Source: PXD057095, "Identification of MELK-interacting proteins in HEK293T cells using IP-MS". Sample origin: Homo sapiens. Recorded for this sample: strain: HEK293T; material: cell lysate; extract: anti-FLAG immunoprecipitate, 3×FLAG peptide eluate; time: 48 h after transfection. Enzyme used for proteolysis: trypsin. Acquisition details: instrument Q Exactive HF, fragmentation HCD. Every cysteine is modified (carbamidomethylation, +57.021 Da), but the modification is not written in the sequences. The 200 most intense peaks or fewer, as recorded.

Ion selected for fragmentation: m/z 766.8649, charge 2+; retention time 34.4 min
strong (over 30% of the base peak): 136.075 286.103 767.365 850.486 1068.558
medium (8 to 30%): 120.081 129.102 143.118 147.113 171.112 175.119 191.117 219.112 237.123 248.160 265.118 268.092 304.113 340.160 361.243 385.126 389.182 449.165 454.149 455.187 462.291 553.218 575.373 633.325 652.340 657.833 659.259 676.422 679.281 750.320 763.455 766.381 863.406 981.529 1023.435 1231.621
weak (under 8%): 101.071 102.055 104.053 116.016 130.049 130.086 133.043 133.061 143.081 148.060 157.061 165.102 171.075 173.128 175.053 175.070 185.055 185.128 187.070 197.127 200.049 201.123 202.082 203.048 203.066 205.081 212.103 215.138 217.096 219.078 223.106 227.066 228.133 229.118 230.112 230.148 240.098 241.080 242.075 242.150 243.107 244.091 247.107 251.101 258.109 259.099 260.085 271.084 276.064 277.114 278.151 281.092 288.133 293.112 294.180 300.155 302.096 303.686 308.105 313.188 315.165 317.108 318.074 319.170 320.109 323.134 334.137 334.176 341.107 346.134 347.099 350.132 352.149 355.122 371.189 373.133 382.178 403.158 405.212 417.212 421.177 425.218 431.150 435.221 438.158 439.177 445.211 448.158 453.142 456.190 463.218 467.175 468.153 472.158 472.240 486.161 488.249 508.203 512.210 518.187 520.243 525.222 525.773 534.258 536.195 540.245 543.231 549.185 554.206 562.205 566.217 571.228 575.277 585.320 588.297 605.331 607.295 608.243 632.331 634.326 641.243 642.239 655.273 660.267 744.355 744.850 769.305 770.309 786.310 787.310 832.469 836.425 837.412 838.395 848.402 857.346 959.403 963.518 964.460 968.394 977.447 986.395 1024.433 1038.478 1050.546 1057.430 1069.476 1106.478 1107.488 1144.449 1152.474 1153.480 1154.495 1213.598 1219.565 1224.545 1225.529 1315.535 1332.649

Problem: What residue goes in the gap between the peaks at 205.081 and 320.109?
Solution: The spacing of 115.028 matches aspartate (D), whose residue mass is 115.027.

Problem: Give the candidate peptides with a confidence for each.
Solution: AVEYGLIQPNQDGE
P(correct): 99%

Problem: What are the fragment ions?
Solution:
m/z 101.07: Q immonium
m/z 102.06: E immonium
m/z 130.05: y1-H2O
m/z 136.08: Y immonium
m/z 143.12: a2
m/z 148.06: y1
m/z 171.11: b2
m/z 187.07: y2-H2O
m/z 205.08: y2
m/z 300.16: b3
m/z 302.10: y3-H2O
m/z 320.11: y3
m/z 435.22: a4
m/z 445.21: b4-H2O
m/z 448.16: y4
m/z 463.22: b4
m/z 520.24: b5
m/z 562.21: y5
m/z 605.33: a6
m/z 633.33: b6
m/z 634.33: b6+i
m/z 641.24: y6-H2O
m/z 642.24: y6-NH3
m/z 659.26: y6
m/z 660.27: y6+i
m/z 769.31: y7-H2O
m/z 770.31: y7-H2O+i
m/z 787.31: y7
m/z 1213.60: b11